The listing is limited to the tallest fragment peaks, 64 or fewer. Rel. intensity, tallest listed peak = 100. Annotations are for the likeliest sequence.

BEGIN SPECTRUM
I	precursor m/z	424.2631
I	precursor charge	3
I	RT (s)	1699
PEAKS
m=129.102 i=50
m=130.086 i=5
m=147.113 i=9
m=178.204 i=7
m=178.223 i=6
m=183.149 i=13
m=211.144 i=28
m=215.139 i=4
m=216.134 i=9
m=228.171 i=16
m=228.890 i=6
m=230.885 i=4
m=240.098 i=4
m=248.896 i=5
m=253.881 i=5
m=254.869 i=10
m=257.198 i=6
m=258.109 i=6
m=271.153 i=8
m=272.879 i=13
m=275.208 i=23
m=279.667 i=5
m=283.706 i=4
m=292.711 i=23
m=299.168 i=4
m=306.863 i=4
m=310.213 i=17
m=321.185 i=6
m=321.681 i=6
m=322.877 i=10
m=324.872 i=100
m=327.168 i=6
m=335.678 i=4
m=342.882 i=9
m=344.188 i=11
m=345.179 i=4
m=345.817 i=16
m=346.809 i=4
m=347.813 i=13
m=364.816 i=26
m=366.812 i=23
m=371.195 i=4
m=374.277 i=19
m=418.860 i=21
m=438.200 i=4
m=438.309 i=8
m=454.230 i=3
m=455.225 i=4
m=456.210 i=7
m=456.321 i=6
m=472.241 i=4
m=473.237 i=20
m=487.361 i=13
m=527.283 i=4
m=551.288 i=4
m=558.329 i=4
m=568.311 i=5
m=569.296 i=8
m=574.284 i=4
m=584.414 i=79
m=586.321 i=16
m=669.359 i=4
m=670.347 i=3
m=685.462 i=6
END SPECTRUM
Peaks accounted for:
y1: 147.11
y2: 275.21
y3: 374.28
y4: 487.36
y5: 584.41
y5++: 292.71
y6: 685.46
b2: 216.13
b3: 345.18
b4: 473.24
b5: 586.32
b6++: 344.19
y1-H2O: 129.10
y1-NH3: 130.09
y2-H2O: 257.20
b3-H2O: 327.17
b4-H2O: 455.23
b4-NH3: 456.21
b5-H2O: 568.31
b5-NH3: 569.30
b6-H2O: 669.36
b6-NH3: 670.35
b6-NH3++: 335.68
a5: 558.33
int(PLV): 310.21
int(EQL): 371.20
int(PLVK): 438.31
int(EQLT): 472.24
Call: SKEQLTPLVKK 0.99
Modified residues: none | Calculated monoisotopic mass: 1269.7656 Da | Explained intensity: 47% | Bond coverage: 9 of 10 | Measured neutral mass: 1269.767 Da

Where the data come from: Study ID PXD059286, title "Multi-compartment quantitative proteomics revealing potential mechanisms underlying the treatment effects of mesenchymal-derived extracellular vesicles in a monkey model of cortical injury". Sample source (organism): Macaca mulatta. Recorded for this sample: material: depleted plasma; health: cortical injury of primary motor cortex; time: 14 days after injury (before second infusion). Proteins were cut into peptides with trypsin. For these measurements the instrument was Orbitrap Fusion Lumos and fragmentation was done by HCD.